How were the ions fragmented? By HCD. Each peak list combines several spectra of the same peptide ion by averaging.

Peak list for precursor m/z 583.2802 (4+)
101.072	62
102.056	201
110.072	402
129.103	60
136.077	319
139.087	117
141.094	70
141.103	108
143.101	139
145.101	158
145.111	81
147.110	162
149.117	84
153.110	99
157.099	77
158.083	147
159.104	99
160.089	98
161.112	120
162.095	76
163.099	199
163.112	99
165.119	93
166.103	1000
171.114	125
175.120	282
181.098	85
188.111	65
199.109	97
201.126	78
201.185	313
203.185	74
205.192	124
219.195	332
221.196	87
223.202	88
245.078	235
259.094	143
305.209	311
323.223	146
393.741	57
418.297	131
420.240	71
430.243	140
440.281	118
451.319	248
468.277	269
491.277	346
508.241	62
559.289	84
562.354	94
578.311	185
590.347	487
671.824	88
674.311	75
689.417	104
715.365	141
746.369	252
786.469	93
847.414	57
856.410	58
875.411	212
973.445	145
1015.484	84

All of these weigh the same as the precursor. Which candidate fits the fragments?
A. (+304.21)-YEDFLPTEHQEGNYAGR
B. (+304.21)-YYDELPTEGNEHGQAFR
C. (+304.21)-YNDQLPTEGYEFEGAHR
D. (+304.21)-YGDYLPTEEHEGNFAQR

B fits best.

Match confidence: secure, 99%
Matched peaks:
175.120: y1
578.311: y5
715.365: y6
1015.484: y9
508.241: y9 2+
671.824: y12 2+
468.277: b1
746.369: b3
875.411: b4
440.281: a1
847.414: a4
101.072: immonium Q
102.056: immonium E
110.072: immonium H
136.077: immonium Y
305.209: intact tag